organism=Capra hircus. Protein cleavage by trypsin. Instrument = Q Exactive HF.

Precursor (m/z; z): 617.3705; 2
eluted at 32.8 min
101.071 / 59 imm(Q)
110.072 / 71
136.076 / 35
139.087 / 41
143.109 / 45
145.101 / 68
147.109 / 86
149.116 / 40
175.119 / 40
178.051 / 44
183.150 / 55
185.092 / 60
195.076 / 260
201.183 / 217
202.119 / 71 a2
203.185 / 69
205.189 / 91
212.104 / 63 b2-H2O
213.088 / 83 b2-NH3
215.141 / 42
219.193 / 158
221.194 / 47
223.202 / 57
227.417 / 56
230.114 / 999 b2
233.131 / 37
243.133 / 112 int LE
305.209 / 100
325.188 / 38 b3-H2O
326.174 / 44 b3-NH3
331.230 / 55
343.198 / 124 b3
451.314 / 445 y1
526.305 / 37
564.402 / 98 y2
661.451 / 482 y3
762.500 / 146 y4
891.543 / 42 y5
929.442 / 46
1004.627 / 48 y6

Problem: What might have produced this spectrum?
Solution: TQLETPLK[iTRAQ8plex] (prob. 99%)